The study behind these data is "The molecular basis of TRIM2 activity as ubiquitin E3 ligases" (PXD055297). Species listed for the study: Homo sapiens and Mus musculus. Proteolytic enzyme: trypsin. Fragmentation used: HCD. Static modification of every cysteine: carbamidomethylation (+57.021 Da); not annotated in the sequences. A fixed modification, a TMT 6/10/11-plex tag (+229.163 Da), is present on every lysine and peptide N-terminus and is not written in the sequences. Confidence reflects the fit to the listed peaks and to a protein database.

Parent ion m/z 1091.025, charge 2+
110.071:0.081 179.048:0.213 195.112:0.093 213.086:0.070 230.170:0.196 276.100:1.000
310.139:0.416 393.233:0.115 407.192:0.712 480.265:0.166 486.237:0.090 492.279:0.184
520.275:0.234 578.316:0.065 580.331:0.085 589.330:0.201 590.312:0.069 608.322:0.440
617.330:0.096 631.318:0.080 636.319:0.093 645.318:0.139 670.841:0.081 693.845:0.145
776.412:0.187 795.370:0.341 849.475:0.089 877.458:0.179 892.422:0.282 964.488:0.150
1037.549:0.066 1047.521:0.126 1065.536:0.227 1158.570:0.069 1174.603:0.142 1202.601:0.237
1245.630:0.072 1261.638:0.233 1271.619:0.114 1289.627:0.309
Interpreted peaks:
y1 +C	179.048
y2 +P	276.100
y4 +PL	486.237
y7 +PPD	795.370
y8 +P	892.422
b1 +Y	393.233
b2 +S	480.265
b3 +Q	608.322
b5 +PA	776.412
b6 +T	877.458
b7 +S	964.488
b8 +T	1065.536
b9 +H	1202.601
b10 +S	1289.627
b10²⁺	645.318
b11²⁺ +P	693.845
b3-H2O	590.312
b8-H2O	1047.521
b10-H2O	1271.619
b10-H2O²⁺	636.319
a3	580.331
a8	1037.549
a9	1174.603
a10	1261.638
int(PP)	195.112
int(PD)	213.086
int(PPD)	310.139
int(PPPD)	407.192
int(PPDPL)	520.275
int(PPPDPL)	617.330
Imm-H	110.071
intact tag	230.170
Candidate: YSQPATSTHSPPPDPLPC 0.99
Modifications: only the fixed ones | Explained intensity: 89% | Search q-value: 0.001 | Protein: Homeobox protein Hox-A5 (Hoxa5, P09021) | Taxon: Mus musculus | Specificity: one end was not made by the enzyme | Order not shown by the fragments: P4-A5, P12-D14, P15-L16